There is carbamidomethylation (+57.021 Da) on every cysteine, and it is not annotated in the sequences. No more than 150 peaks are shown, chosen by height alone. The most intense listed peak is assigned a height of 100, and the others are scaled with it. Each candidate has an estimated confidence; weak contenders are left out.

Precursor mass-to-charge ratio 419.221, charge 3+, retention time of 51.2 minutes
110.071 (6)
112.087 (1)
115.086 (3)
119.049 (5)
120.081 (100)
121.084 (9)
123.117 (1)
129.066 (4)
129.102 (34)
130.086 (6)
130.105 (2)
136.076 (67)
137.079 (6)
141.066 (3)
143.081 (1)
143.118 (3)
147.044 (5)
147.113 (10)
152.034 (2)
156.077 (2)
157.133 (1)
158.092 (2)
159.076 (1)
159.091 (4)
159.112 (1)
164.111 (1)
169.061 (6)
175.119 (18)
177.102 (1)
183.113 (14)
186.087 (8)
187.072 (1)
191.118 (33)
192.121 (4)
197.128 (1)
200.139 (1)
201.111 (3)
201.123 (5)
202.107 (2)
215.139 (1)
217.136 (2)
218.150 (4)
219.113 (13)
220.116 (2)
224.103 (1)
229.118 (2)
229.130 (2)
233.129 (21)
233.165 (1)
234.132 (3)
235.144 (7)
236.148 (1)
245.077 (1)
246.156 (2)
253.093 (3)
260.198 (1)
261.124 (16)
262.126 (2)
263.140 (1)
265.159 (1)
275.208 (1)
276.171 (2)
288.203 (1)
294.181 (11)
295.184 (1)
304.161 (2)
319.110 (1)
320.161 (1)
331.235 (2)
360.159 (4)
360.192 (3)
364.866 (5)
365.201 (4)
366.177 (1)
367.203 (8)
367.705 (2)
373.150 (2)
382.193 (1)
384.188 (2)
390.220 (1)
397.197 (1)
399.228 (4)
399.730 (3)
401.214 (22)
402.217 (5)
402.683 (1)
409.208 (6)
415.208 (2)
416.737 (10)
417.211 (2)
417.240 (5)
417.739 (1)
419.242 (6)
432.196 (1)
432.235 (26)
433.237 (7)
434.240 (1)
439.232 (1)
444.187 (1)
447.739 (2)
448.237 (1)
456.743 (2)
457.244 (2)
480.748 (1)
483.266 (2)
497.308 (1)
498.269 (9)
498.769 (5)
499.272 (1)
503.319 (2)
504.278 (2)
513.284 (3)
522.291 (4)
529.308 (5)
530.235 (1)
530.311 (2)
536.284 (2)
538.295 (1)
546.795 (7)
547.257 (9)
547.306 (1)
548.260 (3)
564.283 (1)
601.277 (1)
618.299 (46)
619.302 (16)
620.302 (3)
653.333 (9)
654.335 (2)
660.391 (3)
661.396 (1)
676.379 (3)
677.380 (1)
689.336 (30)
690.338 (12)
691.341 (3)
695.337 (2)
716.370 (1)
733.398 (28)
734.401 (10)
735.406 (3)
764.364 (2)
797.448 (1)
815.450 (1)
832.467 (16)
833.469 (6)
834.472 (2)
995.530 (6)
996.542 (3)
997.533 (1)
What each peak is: 112.087 is imm. R-NH3; 120.081 is imm. F; 121.084 is imm. F isotope; 136.076 is imm. Y; 137.079 is imm. Y isotope; 158.092 is y1-NH3; 175.119 is y1; 201.111 is y3^2; 233.129 is a2; 234.132 is a2 isotope; 235.144 is YV-CO internal; 236.148 is YV-CO internal isotope; 261.124 is b2; 262.126 is b2 isotope; 263.140 is YV internal; 265.159 is y4^2; 276.171 is FK internal; 304.161 is y2; 320.161 is YVG internal; 360.192 is PYV internal; 364.866 is y9^3; 365.201 is y9^3 isotope; 367.203 is y6^2; 367.705 is y6^2 isotope; 384.188 is y3-NH3; 401.214 is y3; 402.217 is y3 isotope; 416.737 is y7^2; 417.211 is PYVG internal; 417.240 is y7^2 isotope; 417.739 is y7^2 2nd isotope; 498.269 is y8^2; 498.769 is y8^2 isotope; 499.272 is y8^2 2nd isotope; 529.308 is y4; 530.311 is y4 isotope; 546.795 is y9^2; 564.283 is PYVGF internal; 676.379 is y5; 677.380 is y5 isotope; 716.370 is y6-NH3; 733.398 is y6; 734.401 is y6 isotope; 735.406 is y6 2nd isotope; 832.467 is y7; 833.469 is y7 isotope; 834.472 is y7 2nd isotope; 995.530 is y8
Top hit: YPYVGFKPER
Certainty: 99%
PTMs: none; Formula: C61H86N14O15; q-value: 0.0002; Observed mass: 1254.641 Da; Residues whose order the peaks leave open: none

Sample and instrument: Peptides were generated by digestion with trypsin. MS/MS on Orbitrap Exploris 480, fragmentation by HCD.